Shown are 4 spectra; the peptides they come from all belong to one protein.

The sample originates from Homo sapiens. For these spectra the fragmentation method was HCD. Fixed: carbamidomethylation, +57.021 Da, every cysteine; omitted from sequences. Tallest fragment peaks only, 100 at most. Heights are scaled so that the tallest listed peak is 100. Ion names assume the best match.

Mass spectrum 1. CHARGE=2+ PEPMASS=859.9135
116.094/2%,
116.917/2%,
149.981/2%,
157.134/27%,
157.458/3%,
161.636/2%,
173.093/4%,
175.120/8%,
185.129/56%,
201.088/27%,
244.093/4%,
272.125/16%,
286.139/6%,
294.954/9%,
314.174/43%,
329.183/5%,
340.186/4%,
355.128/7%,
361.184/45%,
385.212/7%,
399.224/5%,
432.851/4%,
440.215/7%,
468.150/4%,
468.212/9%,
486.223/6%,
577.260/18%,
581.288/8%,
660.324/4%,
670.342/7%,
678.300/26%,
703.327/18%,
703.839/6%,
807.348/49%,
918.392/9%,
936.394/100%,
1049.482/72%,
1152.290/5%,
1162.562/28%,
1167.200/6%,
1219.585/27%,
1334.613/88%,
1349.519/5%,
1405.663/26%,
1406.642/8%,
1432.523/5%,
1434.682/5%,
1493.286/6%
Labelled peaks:
157.13 a2
173.09 AE-CO internal
175.12 y1
185.13 b2
201.09 AE internal
244.09 AN[+0.9840]G internal
272.13 AEA internal
286.14 N[+0.9840]GL internal
314.17 b3
361.18 y3
385.21 b4
399.22 N[+0.9840]GLL internal
577.26 y5
670.34 b7
678.30 y6
703.33 y13++
807.35 y7
918.39 y8-H2O
936.39 y8
1049.48 y9
1162.56 y10
1219.59 y11
1334.61 y12
1405.66 y13
Candidate peptides:
1. LAEAN[+0.9840]GLLEETTDGER - 99%

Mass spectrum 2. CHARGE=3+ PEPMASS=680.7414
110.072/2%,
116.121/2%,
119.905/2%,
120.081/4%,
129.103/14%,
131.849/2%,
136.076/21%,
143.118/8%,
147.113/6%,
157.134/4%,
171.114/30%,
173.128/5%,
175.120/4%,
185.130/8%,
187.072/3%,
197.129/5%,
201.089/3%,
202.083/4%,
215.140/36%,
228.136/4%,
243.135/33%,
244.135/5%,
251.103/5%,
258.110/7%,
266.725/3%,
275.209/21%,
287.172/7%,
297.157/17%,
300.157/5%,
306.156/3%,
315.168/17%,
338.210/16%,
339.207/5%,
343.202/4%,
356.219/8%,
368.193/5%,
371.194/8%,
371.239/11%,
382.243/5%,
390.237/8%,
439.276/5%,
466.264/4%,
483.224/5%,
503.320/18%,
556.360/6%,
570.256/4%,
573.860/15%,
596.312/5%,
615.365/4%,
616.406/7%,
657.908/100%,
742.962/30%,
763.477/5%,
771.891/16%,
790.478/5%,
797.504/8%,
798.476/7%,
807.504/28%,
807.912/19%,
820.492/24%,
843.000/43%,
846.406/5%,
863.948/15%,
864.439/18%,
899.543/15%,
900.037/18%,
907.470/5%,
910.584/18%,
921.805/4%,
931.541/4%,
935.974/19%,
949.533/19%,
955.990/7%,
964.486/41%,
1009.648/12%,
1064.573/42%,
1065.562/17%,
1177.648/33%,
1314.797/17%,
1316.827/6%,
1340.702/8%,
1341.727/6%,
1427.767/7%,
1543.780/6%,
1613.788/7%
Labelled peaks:
110.07 imm(H)
175.12 y1
215.14 a2
243.14 b2
258.11 AEG internal
300.16 EGI internal
306.16 PAH internal
338.21 b3-H2O
356.22 b3
371.19 LAEG internal
371.24 y3
382.24 GKPV internal
556.36 y5
573.86 y10++
657.91 y12++
742.96 y14++
797.50 y7
798.48 y15-H2O++
843.00 y16++
899.54 y17++
910.58 y8
1009.65 y9
1314.80 y12
Candidate peptides:
1. ELLAEGIPAHVIQLGKPVR - 99%

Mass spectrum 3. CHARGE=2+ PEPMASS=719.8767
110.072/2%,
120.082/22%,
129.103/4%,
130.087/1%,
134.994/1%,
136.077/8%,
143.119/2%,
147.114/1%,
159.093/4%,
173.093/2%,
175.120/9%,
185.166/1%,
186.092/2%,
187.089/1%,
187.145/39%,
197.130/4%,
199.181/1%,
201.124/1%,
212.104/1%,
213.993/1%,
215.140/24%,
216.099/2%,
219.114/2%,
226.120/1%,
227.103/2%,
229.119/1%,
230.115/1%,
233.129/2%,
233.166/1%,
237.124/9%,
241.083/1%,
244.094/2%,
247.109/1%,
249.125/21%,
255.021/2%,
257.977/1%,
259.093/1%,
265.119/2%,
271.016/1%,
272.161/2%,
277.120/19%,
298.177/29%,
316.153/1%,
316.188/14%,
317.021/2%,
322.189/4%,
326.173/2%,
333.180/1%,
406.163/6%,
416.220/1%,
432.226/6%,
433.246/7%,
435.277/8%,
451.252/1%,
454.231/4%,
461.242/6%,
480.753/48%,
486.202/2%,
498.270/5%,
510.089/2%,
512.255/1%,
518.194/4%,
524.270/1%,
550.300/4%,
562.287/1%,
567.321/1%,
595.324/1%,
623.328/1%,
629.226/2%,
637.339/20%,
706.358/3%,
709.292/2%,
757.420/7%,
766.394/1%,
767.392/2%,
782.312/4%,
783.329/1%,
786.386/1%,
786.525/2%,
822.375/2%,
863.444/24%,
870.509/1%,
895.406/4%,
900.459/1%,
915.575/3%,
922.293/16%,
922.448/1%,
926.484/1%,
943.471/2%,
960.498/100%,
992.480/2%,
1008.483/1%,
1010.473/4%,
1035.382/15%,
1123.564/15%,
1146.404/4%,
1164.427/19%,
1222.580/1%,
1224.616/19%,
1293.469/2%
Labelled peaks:
136.08 imm(Y)
159.09 imm(W)
175.12 y1
187.15 a2
197.13 b2-H2O
215.14 b2
227.10 PE internal
237.12 TY-CO internal
247.11 TY-H2O internal
265.12 TY internal
298.18 b3-H2O
316.19 b3
432.23 y6++
461.24 b4-H2O
480.75 y7++
562.29 y8++
766.39 y5
786.39 PPELWY internal
863.44 y6
943.47 y7-NH3
960.50 y7
1123.56 y8
1224.62 y9
Candidate peptides:
1. TLTYPPELWYR - 99%

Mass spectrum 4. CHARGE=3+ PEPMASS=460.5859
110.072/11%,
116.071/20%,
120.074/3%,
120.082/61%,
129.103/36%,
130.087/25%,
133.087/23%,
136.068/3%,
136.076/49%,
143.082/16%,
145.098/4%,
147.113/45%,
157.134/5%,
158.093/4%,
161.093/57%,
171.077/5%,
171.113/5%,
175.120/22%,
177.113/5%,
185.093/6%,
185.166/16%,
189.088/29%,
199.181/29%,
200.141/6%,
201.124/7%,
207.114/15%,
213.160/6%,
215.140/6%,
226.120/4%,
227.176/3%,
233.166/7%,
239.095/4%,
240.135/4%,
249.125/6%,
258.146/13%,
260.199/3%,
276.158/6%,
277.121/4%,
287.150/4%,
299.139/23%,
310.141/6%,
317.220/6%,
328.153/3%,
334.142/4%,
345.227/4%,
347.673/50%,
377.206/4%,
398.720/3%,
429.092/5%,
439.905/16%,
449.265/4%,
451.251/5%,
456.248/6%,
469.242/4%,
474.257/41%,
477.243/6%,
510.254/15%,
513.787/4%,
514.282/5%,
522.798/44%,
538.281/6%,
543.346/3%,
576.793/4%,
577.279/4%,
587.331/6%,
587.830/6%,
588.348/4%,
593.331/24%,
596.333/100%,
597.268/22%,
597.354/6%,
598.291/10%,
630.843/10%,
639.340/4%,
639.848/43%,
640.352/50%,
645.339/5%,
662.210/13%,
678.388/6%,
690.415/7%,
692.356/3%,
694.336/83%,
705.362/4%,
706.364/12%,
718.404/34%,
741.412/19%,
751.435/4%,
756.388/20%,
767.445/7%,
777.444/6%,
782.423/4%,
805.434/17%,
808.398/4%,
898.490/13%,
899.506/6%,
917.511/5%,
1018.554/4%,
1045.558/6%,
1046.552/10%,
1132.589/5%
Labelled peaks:
120.08 imm(F)
129.10 y1-H2O
130.09 y1-NH3
147.11 y1
161.09 a2
171.08 b2-H2O
189.09 b2
258.15 y2-H2O
276.16 y2
310.14 PTE-H2O internal
328.15 PTE internal
377.21 y3
449.27 y8++
451.25 FFR internal
456.25 y4-H2O
474.26 y4
513.79 y9-H2O++
514.28 y9-NH3++
522.80 y9++
538.28 SFFR internal
596.33 y10++
630.84 y11-H2O++
639.85 y11++
640.35 y11++ 13C
741.41 y7
Candidate peptides:
1. TSFFRPGLPTEK - 99%

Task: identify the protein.
Spermine oxidase (SMOX, Q9NWM0).

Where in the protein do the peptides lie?
LAEANGLLEETTDGER (92-107), ELLAEGIPAHVIQLGKPVR (244-262), TSFFRPGLPTEK (342-353), TLTYPPELWYR (396-406).

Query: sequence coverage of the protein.
58 of 555 amino acid residues (10%).